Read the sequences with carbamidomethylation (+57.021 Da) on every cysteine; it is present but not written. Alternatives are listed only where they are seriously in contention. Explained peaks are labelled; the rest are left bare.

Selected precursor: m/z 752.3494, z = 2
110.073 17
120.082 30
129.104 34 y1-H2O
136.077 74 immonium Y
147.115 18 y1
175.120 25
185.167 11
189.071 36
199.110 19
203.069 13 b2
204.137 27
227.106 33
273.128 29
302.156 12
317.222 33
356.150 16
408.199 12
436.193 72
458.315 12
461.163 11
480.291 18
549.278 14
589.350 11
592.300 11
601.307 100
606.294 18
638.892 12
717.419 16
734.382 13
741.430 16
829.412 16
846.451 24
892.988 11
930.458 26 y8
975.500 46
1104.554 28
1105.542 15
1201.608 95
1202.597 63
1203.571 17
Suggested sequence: SDEELTMAMSYVK
Est. probability: 25%
Measured neutral mass: 1502.684 Da

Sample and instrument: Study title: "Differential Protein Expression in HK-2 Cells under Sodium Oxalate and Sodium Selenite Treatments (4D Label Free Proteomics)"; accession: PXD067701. Sample from Homo sapiens. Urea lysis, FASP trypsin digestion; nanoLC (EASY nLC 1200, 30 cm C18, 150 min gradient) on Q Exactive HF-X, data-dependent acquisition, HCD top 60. Experimental condition: strain: HK-2; material: cells. The proteins underwent trypsin digestion. Ions fragmented via HCD.